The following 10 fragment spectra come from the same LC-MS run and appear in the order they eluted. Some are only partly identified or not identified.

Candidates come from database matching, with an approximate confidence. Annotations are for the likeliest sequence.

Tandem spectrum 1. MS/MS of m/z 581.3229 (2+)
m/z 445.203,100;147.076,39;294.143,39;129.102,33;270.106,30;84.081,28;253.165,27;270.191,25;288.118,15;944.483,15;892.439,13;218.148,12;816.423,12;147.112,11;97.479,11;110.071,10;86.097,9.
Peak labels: y1 +K (147.112), y2 +A (218.148), y8 (892.439), b2 +LR (270.191), b7 (816.423), b8 +Q (944.483), y1-H2O (129.102), b2-NH3 (253.165), imm K-NH3 (84.081), imm L/I (86.097)
Sequence: LRPGTYQQAK - good, 90%
Matched intensity: 43% | Cleavages seen: 4 of 9 | Order not fixed by the main ion series: L1-R2, P3-Q7

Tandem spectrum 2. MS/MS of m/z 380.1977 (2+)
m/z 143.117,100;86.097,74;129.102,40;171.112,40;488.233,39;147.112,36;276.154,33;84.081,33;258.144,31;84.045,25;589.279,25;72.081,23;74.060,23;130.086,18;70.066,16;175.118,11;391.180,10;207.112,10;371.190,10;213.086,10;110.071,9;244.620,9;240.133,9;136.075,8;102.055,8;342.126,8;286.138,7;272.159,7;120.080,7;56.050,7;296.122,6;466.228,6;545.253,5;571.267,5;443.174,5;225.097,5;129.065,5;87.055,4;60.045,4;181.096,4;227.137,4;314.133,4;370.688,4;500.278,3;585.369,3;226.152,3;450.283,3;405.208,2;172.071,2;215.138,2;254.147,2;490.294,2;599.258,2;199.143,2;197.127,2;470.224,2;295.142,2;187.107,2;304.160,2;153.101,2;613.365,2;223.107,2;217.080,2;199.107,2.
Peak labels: y1 +K (147.112), y2 +E (276.154), y3 +D (391.180), y4 +P (488.233), y4(2+) (244.620), y5 +T (589.279), y5(2+) (295.142), b2 +GL (171.112), b3 +T (272.159), y1-H2O (129.102), y1-NH3 (130.086), y2-H2O (258.144), y4-H2O (470.224), y5-H2O (571.267), y5-H2O(2+) (286.138), b2-H2O (153.101), b3-H2O (254.147), b5-H2O (466.228), a2 (143.117), parent-H2O(2+) (371.190), TP-H2O internal (181.096), LT-H2O internal (197.127), TP internal (199.107), PD internal (213.086), LT internal (215.138), TPD-H2O internal (296.122), TPD internal (314.133), PDE internal (342.126), TPDE internal (443.174), imm P (70.066), imm T (74.060), imm E-H2O (84.045), imm K-NH3 (84.081), imm L/I (86.097), imm E (102.055)
Sequence: GLTPDEK - firm, 99%
Matched intensity: 81% | Cleavages seen: 5 of 6 | Order not fixed by the main ion series: G1-L2

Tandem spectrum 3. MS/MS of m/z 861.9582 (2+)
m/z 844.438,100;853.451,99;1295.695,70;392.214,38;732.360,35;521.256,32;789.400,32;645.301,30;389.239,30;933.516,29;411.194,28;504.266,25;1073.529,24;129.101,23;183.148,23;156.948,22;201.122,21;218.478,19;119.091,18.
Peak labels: y3 +EIK (389.239), y4 +D (504.266), y8 (933.516), y11 +PQH (1295.695), b13(2+) (732.360), y1-H2O (129.101), y14-NH3(2+) (789.400), b4-NH3 (411.194), parent-NH3(2+) (853.451), SI internal (201.122)
Sequence: KANNPQHSITKDEIK - good, 90%
Matched intensity: 56% | Cleavages seen: 5 of 14 | Order not fixed by the main ion series: K1-N4, P5-H7, S8-K11, I14-K15

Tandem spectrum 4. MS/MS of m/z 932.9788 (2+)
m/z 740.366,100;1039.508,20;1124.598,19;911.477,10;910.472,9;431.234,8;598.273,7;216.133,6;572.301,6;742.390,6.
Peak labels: y6 (740.366), b7 (911.477)
Sequence: RQTKYFSTIAYTETR - tentative, 60% / something unlisted - tentative, 40%

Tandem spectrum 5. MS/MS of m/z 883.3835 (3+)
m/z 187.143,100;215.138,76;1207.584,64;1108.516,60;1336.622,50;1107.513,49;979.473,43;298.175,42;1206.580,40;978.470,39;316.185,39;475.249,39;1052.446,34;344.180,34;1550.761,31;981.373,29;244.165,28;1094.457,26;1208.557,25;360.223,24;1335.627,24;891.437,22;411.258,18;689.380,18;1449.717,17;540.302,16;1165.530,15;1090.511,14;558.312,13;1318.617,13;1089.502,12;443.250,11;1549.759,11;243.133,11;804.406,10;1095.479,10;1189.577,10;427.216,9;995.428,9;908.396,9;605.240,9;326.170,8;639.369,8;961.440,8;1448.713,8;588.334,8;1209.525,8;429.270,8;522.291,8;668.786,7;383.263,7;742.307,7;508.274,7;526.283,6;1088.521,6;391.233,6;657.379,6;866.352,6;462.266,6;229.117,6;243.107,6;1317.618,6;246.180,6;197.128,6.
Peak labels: y2 +PK (244.165), y3 +F (391.233), y4 +A (462.266), y8 (908.396), y9 +S (995.428), y10 +G (1052.446), y11 +L (1165.530), b5 (605.240), b7 +FN (866.352), b8 +D (981.373), b9 +I (1094.457), b11(2+) +NQ (668.786), b12(2+) +M(+15.99) (742.307)
Sequence: (-17.03)-QNNQHFNDINQM(+15.99)LGSSDEDAFPK - good, 90%
Matched intensity: 14% | Cleavages seen: 12 of 22 | Order not fixed by the main ion series: Q1-H5, F6-N7, N10-Q11, S16-D19, P22-K23

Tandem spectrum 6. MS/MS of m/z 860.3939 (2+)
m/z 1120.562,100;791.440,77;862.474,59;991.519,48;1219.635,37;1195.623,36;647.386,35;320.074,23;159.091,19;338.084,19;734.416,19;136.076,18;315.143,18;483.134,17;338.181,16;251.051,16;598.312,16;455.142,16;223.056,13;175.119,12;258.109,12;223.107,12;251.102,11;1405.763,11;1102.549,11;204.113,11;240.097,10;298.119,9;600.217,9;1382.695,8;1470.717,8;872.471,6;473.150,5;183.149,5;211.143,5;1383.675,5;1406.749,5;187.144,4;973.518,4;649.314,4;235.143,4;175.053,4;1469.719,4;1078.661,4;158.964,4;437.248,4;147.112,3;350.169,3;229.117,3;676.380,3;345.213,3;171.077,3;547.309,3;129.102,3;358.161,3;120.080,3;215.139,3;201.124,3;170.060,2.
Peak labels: y1 +R (175.119), y2 +Y (338.181), y3 +V (437.248), y5 +PL (647.386), y6 +S (734.416), y7 +G (791.440), y8 +A (862.474), y9 +E (991.519), y10 +E (1120.562), y11 +V (1219.635), y12 +Y (1382.695), y13 +S (1469.719), b2 +TC(+45.99) (251.051), b3 +S (338.084), b5 +YV (600.217), y9-H2O (973.518), y10-H2O (1102.549), b3-H2O (320.074), b4-H2O (483.134), a2 (223.056), PL-CO internal (183.149), VE-CO internal (201.124), PL internal (211.143), SY-CO internal (223.107), VE internal (229.117), EAG-H2O internal (240.097), SY internal (251.102), EAG internal (258.109), SYV internal (350.169), VEE internal (358.161), imm Y (136.076)
Sequence: TC(+45.99)SYVEEAGSPLVYR - good, 90%
Matched intensity: 74% | Cleavages seen: 12 of 14 | Order not fixed by the main ion series: T1-C2, P11-L12

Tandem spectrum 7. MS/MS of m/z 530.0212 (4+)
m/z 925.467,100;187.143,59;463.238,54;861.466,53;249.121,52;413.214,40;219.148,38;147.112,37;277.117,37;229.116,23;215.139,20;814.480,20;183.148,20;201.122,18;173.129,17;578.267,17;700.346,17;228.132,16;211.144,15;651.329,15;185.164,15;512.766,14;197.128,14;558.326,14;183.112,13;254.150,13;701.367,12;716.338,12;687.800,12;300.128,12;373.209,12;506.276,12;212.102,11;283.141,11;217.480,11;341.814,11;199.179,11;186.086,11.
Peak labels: y1 +K (147.112), y4 +FM(+15.99)H (578.267), y7 +PIH (925.467), y7(2+) (463.238), y8(2+) +V (512.766), b2 +IN (228.132), b4 +GQ (413.214), y5-CH4SO (651.329), y7-CH4SO (861.466), b7-H2O (700.346), NGQ internal (300.128)
Sequence: INGQFGTVEFVPIHFM(+15.99)HK - good, 90%
Matched intensity: 42% | Cleavages seen: 6 of 17 | Order not fixed by the main ion series: I1-N2, G3-Q4, F5-F10, P12-H14, F15-H17

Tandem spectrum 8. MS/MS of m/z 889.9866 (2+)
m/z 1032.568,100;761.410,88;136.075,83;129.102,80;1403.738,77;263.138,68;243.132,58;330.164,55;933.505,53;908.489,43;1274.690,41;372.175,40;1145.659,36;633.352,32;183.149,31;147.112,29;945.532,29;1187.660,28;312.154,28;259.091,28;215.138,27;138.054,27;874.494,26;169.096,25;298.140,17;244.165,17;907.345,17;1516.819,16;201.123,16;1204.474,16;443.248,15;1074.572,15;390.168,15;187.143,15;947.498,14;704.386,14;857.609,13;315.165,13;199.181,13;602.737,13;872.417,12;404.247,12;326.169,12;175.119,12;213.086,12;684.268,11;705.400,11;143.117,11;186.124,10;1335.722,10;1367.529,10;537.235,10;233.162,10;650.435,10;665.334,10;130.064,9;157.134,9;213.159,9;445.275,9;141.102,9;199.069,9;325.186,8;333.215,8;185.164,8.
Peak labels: y2 +FP (263.138), b8 (933.505), b9 +V (1032.568), b10 +L (1145.659), b11 +E (1274.690), b12 +E (1403.738), b13 +L (1516.819), SNL internal (315.165), LEE internal (372.175), imm Y (136.075)
Sequence: KYVVSNLEVLEELFP - good, 90%
Matched intensity: 33% | Cleavages seen: 6 of 14 | Order not fixed by the main ion series: K1-E8, F14-P15

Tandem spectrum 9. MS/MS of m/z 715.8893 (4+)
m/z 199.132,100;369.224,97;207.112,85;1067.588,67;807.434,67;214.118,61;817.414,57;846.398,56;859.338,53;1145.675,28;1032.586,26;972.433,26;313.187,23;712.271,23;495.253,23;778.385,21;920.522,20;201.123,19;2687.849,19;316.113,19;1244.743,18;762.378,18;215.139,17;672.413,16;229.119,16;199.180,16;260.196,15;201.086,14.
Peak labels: y5 (672.413), y8 +FNV (1032.586), y9 +L (1145.675), y10 +V (1244.743), b2 +NV (214.118), b3 +V (313.187), b9-H2O (807.434), b10-H2O (920.522), AED internal (316.113)
Sequence: NVVPASASVIAEDAEYVLFNVHLFKK - tentative, 60% / something unlisted - tentative, 40%

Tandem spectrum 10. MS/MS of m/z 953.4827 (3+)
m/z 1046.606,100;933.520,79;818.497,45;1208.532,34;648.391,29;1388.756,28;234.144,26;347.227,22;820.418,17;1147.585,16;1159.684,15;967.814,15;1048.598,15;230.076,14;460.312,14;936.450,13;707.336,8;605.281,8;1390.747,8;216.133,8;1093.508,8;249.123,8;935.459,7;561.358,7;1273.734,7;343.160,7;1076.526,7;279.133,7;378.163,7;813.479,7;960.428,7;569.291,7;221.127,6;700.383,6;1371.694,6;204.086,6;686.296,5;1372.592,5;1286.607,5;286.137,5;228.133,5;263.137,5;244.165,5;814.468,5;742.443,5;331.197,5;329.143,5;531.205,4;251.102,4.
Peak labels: y2 +SK (234.144), y3 +L (347.227), y4 +I (460.312), y5 +T (561.358), y6 +S (648.391), y8 +GL (818.497), y9 +D (933.520), y10 +I (1046.606), y11 +L (1159.684), y12 +N (1273.734), y13 +D (1388.756), b2 +FT (249.123), b6 (707.336), b7 +L (820.418), b10 +DSA (1093.508), b11 +D (1208.532), y2-H2O (216.133), a2 (221.127), NL internal (228.133), DN internal (230.076), YV internal (263.137), IDG internal (286.137), VDN internal (329.143), DNL internal (343.160), DYV internal (378.163)
Sequence: FTSKDQLDSADYVDNLIDGLSTILSK - firm, 99%
Matched intensity: 74% | Cleavages seen: 16 of 25 | Order not fixed by the main ion series: F1-T2, S3-Q6, D8-A10, Y12-V13, G19-L20, S25-K26

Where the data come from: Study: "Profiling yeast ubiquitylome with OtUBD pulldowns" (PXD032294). Organism: Saccharomyces cerevisiae. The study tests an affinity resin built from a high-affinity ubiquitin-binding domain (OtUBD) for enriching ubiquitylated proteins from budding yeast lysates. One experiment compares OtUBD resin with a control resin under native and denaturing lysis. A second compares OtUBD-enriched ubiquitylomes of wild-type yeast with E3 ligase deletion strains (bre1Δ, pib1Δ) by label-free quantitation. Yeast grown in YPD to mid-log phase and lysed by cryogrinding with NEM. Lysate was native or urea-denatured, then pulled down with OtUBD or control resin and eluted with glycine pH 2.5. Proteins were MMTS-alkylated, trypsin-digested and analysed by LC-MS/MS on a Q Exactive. Conditions of this sample: material: whole cell lysate, affinity pulldown eluate; medium: YPD; time: mid-exponential phase. The enzyme used for digestion was trypsin. Spectrometer: Q Exactive.